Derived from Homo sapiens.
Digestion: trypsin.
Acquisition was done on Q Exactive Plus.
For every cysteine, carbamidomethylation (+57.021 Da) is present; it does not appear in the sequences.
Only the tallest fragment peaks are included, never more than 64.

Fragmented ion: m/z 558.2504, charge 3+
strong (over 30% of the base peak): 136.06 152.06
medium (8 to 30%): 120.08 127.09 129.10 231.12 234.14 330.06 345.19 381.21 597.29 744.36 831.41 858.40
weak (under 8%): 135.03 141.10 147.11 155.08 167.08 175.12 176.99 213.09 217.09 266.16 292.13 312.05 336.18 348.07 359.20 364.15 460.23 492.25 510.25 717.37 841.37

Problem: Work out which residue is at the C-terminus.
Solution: The residue is lysine (K).

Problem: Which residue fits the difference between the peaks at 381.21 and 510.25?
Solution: A gap of 129.04 fits glutamate (E), residue mass 129.04.

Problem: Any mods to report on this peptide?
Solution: Yes, it is modified: phosphorylation on S6.

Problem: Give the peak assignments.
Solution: 147.11 = y1, 234.14 = y2, 381.21 = y3, 510.25 = y4, 597.29 = y5, 744.36 = y6, 858.40 = y7, 266.16 = b2, 129.10 = y1-H2O, 492.25 = y4-H2O, 841.37 = y7-NH3, 460.23 = b4-H2O, 717.37 = b7-H3PO4, 831.41 = b8-H3PO4, 364.15 = int(FSE), 120.08 = imm(F)

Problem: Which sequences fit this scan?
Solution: KHPDAS[+79.9663]VNFSEFSK - near certain, 99%

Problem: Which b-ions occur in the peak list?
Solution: b2.

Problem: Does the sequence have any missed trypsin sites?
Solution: No cut occurred after K1, so the count is 1.

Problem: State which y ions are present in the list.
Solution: y1, y2, y3, y4, y5, y6 and y7.

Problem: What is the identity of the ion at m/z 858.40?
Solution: The ion at m/z 858.40 is y7, corresponding to the last 7 residues (NFSEFSK), charge 1+.